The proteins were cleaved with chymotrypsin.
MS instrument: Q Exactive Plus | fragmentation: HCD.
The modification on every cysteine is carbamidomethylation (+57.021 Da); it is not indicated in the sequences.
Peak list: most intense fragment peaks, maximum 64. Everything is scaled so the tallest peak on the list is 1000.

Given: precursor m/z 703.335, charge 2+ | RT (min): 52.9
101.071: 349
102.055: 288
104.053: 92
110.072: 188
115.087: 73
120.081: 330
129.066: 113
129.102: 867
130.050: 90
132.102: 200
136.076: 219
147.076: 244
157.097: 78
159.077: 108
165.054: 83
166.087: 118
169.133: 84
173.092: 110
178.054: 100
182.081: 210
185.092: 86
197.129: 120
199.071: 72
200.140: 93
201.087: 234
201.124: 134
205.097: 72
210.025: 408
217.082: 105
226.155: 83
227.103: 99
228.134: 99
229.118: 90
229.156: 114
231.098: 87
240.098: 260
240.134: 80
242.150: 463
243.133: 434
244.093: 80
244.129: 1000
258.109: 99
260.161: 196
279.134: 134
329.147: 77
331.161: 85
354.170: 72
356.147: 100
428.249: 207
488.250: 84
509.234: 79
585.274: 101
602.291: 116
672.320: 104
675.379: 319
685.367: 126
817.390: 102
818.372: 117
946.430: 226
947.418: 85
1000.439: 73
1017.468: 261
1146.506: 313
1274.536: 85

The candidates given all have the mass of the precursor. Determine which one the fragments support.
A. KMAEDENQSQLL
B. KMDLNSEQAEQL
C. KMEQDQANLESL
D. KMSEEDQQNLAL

B, which is KMDLNSEQAEQL. Matched fragment ions of the b and y series: 3 for A, 9 for B, 3 for C and 2 for D.

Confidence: almost certain, 99%
Marked peaks: y1 = 132.102; y2 = 260.161; b4 = 488.250; b5 = 602.291; b7 = 818.372; b8 = 946.430; b9 = 1017.468; b9(2+) = 509.234; b10 = 1146.506; y2-18 = 242.150; y2-17 = 243.133; b5-17 = 585.274; b9-17 = 1000.439; internal-EQA = 329.147; imm. Q = 101.071; imm. E = 102.055; imm. M = 104.053